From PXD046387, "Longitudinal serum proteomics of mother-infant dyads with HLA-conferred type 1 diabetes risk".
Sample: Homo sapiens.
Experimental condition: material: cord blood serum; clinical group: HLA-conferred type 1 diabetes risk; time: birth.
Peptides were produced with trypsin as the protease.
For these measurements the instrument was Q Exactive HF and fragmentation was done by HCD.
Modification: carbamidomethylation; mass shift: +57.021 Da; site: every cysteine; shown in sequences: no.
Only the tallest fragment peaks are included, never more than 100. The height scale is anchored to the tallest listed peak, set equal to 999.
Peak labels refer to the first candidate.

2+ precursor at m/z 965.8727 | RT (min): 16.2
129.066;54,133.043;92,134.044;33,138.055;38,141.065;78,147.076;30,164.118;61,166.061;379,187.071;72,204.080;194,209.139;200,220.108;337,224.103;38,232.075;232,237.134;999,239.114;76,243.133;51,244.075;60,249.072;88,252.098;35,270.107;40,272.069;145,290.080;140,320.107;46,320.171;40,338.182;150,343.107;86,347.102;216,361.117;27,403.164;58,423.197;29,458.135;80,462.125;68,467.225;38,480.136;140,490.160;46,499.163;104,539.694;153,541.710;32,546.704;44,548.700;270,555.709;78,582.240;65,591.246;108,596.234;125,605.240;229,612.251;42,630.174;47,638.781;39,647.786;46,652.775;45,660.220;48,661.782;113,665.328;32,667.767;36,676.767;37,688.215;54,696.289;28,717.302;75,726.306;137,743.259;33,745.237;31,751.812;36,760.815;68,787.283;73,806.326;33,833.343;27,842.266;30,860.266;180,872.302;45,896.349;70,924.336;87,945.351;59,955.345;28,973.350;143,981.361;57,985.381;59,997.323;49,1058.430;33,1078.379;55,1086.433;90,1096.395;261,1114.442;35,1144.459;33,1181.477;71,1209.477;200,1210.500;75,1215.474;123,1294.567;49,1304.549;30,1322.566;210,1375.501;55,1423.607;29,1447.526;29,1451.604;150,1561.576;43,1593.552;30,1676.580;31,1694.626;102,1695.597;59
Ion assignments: 134.044 [y_1 +D] | 249.072 [y_2 +D] | 320.107 [y_3 +A] | 480.136 [y_4 +C] | 1144.459 [y_10] | 1593.552 [y_13 +ECC] | 1694.626 [y_14 +T] | 237.134 [b_2 +VH] | 338.182 [b_3 +T] | 467.225 [b_4 +E] | 787.283 [b_6 +CC] | 924.336 [b_7 +H] | 981.361 [b_8 +G] | 1096.395 [b_9 +D] | 548.700 [b_9++] | 1209.477 [b_10 +L] | 605.240 [b_10++] | 1322.566 [b_11 +L] | 661.782 [b_11++] | 1451.604 [b_12 +E] | 726.306 [b_12++] | 806.326 [b_13++ +C] | 462.125 [y_4-H2O] | 1676.580 [y_14-H2O] | 320.171 [b_3-H2O] | 1078.379 [b_9-H2O] | 539.694 [b_9-H2O++] | 596.234 [b_10-H2O++] | 1304.549 [b_11-H2O] | 652.775 [b_11-H2O++] | 717.302 [b_12-H2O++] | 209.139 [a_2] | 896.349 [a_7] | 1181.477 [a_10] | 1294.567 [a_11] | 1423.607 [a_12] | 187.071 [int AD] | 204.080 [int CA-CO] | 232.075 [int CA] | 239.114 [int HT] | 243.133 [int LE] | 272.069 [int EC-H2O] | 290.080 [int EC] | 343.107 [int ECA-H2O] | 347.102 [int CAD] | 361.117 [int ECA] | 403.164 [int LEC] | 423.197 [int HGDL] | 133.043 [imm(C(cam))]
Plausible peptides:
1. VHTECCHGDLLECADD - 0.99
Mods: only the fixed ones; Chemical formula: C75H115N23O31S3; Monoisotopic mass: 1929.7291 Da; Precursor mass error: +0.9 ppm; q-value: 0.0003; Organism: Homo sapiens; Precursor neutral mass: 1929.731 Da; Cleavage: one end was not made by the enzyme